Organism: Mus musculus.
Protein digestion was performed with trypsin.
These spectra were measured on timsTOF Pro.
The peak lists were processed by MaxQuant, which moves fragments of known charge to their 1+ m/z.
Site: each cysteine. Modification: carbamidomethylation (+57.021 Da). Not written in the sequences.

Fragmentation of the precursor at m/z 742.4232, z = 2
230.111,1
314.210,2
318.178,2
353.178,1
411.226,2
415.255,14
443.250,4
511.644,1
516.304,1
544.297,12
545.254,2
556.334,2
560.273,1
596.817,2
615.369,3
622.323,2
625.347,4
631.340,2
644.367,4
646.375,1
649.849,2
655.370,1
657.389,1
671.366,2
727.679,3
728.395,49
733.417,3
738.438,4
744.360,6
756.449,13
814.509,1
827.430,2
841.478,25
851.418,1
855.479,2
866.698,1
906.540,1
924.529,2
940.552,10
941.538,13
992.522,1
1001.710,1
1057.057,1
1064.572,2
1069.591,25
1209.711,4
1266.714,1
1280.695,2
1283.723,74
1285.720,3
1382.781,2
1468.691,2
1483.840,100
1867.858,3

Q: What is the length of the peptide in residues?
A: Length: 13 residues.

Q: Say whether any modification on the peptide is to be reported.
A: Yes (hydroxyisobutyrylation on K3).

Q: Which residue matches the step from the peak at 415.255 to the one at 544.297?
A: Delta = 129.042; match: glutamate (E) (residue mass 129.043).

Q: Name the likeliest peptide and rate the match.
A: TVK[hydroxyisobutyryl]EVLPALEGNK (highly likely, 90%)

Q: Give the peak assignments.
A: 1483.840 is parent+, 1283.723 is y11+, 728.395 is y7+, 841.478 is y8+, 1069.591 is y10+, 415.255 is b3+, 756.449 is b6+, 544.297 is b4+, 940.552 is y9+, 738.438 is b6-H2O+, 443.250 is int VK[hydroxyisobutyryl]E, 733.417 is parent-H2O++, 556.334 is int K[hydroxyisobutyryl]EVL, 318.178 is y3+, 1382.781 is y12+, 314.210 is int VK[hydroxyisobutyryl], 411.226 is int PALE, 631.340 is y6+, 516.304 is a4+